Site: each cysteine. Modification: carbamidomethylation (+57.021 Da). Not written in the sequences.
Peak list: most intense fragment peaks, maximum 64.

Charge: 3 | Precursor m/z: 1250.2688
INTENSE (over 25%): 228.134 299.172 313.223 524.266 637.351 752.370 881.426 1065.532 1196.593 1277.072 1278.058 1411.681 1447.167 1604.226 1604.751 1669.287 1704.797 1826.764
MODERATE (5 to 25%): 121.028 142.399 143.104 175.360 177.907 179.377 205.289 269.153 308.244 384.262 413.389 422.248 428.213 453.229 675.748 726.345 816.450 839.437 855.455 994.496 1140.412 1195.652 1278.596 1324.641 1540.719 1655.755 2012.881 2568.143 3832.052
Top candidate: GAISQANINLIGSHCGVSTGEDGVSQMALEDLAMFR
Probability correct: 0.90
Mods: only the fixed ones
Theoretical neutral mass: 3747.7655 Da
Share of listed intensity explained: 49%
Bond coverage: 10 of 35
Protein's organism: Homo sapiens
Neutral mass: 3747.785 Da
Residues the ladder does not order: G1-V24, M34-R36
Peak assignments: 453.23 (y3), 524.27 (y4), 637.35 (y5), 752.37 (y6), 881.43 (y7), 994.50 (y8), 1065.53 (y9), 1196.59 (y10), 1324.64 (y11), 1411.68 (y12), 1604.23 (b32-H2O++), 1604.75 (b32-NH3++), 228.13 (int NI), 299.17 (int ANI)

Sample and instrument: organism=Homo sapiens. Fragmented using HCD.